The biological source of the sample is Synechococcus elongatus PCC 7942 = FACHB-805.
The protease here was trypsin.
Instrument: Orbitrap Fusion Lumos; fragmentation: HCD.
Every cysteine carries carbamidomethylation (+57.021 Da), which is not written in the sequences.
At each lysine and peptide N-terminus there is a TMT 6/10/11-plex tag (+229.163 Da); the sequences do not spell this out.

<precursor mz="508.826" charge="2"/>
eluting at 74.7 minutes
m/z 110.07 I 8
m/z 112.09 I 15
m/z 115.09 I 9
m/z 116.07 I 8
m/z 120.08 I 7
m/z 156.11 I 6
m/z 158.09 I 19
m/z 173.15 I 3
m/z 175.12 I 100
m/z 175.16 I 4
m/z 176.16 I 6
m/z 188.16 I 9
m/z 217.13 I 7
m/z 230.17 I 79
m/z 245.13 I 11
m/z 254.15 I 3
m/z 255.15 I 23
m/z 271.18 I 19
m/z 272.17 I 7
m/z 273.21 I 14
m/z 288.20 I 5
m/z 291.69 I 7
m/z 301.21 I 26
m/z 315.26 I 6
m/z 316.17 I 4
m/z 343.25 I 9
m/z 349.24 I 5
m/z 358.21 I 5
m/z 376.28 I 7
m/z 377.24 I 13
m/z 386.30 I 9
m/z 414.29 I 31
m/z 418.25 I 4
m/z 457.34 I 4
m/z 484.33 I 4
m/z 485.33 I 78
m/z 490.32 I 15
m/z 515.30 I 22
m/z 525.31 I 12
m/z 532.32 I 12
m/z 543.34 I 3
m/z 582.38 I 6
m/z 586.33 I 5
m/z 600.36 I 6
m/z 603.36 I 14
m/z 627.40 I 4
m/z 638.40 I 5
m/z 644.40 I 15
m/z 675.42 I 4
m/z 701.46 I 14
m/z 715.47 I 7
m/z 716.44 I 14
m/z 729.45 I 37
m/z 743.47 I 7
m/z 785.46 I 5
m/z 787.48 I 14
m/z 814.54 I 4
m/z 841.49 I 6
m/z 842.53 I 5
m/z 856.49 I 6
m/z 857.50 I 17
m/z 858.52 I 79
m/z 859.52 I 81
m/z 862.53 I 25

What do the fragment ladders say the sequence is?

The precursor at m/z 508.826, charge 2+, has a neutral mass of 1015.637 Da.

y series from the C-terminal end, starting value H2O + H+ (19.018):
y1 175.12: +156.10 = R
y2 288.20: +113.08 = L/I
y4 532.32: +244.12 = a gap consistent with F + P, or L/I + M
y5 603.36: +71.04 = A
y6 716.44: +113.08 = L/I
Last y ion to MH+: 300.20 = A with the terminal +229.16

The b series goes from the N-terminus, and its starting value is a proton (1.007):
b1 301.21: +300.20 = A with the terminal +229.16
b2 414.29: +113.08 = L/I
b3 485.33: +71.04 = A
b4 582.38: +97.05 = P
b5 729.45: +147.07 = F
b6 842.53: +113.08 = L/I
Taking water and the last b ion from MH+ leaves 156.10 = R

The peptide matched here is AIAPFLR; its mass is calculated as 1015.638 Da. Telling L from I takes more than these masses.

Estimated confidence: 99%
Ions assigned: Imm-R-NH3 at 112.09, Imm-F at 120.08, y(1)-NH3+ at 158.09, y(1)+ at 175.12, PF-CO internal at 217.13, intact tag at 230.17, PF internal at 245.13, y(2)-NH3+ at 271.18, a(1)+ at 273.21, y(2)+ at 288.20, b(1)+ at 301.21, APF internal at 316.17, PFL internal at 358.21, a(2)+ at 386.30, b(2)+ at 414.29, y(3)-NH3+ at 418.25, a(3)+ at 457.34, b(3)+ at 485.33, y(4)-NH3+ at 515.30, y(4)+ at 532.32, b(4)+ at 582.38, y(5)-NH3+ at 586.33, y(5)+ at 603.36, a(5)+ at 701.46, y(6)+ at 716.44, b(5)+ at 729.45, a(6)+ at 814.54, b(6)+ at 842.53
Likely interfering peptide: FLPGVPR [z=2] - y(2)+ at 272.17, b(2)+ at 490.32, y(5)+ at 525.31, y(6)+ at 638.40, b(4)+ at 644.40, b(5)+ at 743.47